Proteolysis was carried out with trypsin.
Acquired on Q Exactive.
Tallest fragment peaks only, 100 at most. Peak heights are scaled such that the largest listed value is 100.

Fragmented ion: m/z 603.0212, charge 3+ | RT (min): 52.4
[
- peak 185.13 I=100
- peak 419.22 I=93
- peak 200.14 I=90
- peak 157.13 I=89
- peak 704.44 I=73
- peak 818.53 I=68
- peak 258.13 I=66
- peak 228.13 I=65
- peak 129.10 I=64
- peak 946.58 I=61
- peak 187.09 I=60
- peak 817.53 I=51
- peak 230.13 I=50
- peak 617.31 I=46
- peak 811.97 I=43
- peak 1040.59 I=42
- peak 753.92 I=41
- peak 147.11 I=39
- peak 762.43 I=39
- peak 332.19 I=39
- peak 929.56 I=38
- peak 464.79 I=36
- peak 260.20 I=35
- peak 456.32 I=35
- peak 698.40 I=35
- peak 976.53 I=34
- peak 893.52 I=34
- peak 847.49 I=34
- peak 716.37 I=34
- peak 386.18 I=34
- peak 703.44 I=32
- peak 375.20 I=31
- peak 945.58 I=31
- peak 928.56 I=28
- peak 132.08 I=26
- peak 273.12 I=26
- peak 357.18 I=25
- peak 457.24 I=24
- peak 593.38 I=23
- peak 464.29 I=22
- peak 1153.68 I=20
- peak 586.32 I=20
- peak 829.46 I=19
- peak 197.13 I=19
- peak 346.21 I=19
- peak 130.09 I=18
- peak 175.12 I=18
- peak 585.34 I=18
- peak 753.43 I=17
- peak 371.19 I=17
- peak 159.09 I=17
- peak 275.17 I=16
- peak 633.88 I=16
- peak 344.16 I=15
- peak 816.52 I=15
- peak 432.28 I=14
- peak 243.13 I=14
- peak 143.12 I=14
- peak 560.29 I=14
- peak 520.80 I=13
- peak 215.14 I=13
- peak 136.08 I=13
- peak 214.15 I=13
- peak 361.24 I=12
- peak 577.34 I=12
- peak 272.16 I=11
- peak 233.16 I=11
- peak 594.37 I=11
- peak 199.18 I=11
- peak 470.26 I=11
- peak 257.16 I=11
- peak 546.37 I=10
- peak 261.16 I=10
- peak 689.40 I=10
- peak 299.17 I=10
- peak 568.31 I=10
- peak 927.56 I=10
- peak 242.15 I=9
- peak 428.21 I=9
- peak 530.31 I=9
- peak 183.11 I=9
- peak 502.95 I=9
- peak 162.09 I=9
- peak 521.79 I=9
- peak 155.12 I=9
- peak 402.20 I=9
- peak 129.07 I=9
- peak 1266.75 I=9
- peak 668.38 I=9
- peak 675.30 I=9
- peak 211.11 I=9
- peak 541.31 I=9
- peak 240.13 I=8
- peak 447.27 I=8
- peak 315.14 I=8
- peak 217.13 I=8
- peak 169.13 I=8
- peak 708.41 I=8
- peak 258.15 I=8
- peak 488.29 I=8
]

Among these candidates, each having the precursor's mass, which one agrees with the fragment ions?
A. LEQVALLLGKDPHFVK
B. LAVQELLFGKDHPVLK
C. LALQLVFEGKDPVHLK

B; LAVQELLFGKDHPVLK. Ion types: b and y; matched: 14 for A, 18 for B and 9 for C.

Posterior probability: 0.99
Annotated peaks:
| m/z | ion |
|---|---|
| 185.13 | b2 |
| 157.13 | a2 |
| 129.10 | y1-18 |
| 811.97 | y14^2 |
| 1040.59 | y9 |
| 753.92 | y13-17^2 |
| 147.11 | y1 |
| 762.43 | y13^2 |
| 260.20 | y2 |
| 456.32 | y4 |
| 698.40 | y12^2 |
| 893.52 | y8 |
| 847.49 | y15^2 |
| 357.18 | VQE internal |
| 593.38 | y5 |
| 1153.68 | y10 |
| 130.09 | y1-17 |
| 753.43 | y13-18^2 |
| 371.19 | QEL internal |
| 633.88 | y11^2 |
| 520.80 | y9^2 |
| 577.34 | y10^2 |
| 470.26 | VQEL internal |
| 689.40 | y12-18^2 |
| 299.17 | AVQ internal |
| 428.21 | AVQE internal |
| 1266.75 | y11 |
| 447.27 | y8^2 |
| 708.41 | y6 |
Probably mixed in: NIFLVGPMGAGK, 2+, precursor 602.33. Ions: b2 228.13, y3 275.17, y4 332.19, b3 375.20, b4 488.29, y6 560.29, y7 617.31, y8 716.37, y9 829.46, y10 976.53